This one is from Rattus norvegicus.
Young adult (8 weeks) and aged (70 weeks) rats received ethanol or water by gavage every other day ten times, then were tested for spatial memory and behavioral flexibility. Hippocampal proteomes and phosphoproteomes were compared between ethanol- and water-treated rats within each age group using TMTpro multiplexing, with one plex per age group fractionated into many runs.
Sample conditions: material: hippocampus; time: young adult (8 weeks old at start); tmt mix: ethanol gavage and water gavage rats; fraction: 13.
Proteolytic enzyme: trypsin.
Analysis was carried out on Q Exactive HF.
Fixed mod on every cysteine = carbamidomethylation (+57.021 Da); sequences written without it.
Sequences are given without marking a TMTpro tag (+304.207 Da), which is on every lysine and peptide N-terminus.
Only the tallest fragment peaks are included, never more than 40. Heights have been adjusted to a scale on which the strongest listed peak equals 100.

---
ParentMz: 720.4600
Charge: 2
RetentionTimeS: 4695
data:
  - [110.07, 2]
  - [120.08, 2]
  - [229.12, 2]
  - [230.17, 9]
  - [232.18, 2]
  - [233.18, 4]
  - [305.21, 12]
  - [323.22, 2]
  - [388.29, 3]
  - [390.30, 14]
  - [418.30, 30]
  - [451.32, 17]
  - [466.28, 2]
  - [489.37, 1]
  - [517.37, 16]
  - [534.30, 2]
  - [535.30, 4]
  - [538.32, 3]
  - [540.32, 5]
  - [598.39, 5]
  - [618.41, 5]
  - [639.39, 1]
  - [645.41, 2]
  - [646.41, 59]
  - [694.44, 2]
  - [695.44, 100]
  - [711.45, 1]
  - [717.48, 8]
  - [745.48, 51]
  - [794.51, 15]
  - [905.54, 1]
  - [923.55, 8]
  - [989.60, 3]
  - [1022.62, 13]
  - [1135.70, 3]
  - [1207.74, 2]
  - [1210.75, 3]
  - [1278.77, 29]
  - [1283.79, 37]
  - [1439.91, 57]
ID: IVEVPFK
Estimated confidence: high, 99%
PTMs: only the fixed ones
Share of listed intensity explained: 79%
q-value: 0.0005
Organism: Rattus norvegicus
Measured neutral mass: 1438.905 Da
Peak annotations: imm(F) = 120.08; internal VE = 229.12; tag ion = 305.21; a1+ = 390.30; b1+ = 418.30; y1+ = 451.32; a2+ = 489.37; b2+ = 517.37; y2+ = 598.39; a3+ = 618.41; b3+ = 646.41; y3+ = 695.44; p-H2O++ = 711.45; a4+ = 717.48; b4+ = 745.48; y4+ = 794.51; y5-H2O+ = 905.54; y5+ = 923.55; b6+ = 989.60; y6+ = 1022.62; p+ = 1439.91